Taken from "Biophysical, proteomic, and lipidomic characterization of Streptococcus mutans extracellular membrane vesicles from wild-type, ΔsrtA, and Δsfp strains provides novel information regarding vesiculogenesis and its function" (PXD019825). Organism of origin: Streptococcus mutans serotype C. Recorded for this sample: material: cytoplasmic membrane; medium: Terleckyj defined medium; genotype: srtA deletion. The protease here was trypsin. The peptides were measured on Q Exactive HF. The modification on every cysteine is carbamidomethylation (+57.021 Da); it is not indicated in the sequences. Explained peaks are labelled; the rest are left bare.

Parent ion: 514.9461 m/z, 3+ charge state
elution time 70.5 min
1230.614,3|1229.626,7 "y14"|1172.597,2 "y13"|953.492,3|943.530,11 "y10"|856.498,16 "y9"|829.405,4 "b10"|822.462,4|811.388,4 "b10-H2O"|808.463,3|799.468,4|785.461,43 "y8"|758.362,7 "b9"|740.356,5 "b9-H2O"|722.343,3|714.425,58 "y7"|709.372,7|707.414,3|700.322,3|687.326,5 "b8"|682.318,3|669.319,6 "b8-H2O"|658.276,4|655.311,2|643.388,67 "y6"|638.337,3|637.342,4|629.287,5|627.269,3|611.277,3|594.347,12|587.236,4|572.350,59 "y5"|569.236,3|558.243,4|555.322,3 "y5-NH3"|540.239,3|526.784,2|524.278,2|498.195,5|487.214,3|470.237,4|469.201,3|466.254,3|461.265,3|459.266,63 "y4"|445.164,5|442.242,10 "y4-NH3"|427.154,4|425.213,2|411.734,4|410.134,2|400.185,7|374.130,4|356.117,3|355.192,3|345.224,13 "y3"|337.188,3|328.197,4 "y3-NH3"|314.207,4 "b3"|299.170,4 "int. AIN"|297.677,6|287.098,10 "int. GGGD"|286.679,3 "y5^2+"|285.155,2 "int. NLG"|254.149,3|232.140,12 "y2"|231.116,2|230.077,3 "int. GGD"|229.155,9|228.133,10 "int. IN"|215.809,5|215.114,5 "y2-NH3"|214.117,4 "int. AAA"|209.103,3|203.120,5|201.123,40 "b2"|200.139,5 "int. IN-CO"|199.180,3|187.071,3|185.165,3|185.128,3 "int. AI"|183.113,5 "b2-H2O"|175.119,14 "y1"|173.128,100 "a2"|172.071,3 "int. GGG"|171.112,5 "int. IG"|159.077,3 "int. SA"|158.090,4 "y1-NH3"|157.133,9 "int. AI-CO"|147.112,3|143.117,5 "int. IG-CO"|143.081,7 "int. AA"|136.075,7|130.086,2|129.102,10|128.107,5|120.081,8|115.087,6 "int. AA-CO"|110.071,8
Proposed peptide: SIIGGGDSAAAAINLGR
Conf.: very high, 99%
Chemical formula: C64H111N21O23
Theoretical neutral mass: 1541.8162 Da
Backbone bonds with an ion: 13 of 16
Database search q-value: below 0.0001
Protein: Phosphoglycerate kinase (pgk, Q8DVV2)
Residues: 350-366
Species: Streptococcus mutans
Measured neutral mass: 1541.816 Da
Order taken from the database: S1-I2, G5-D7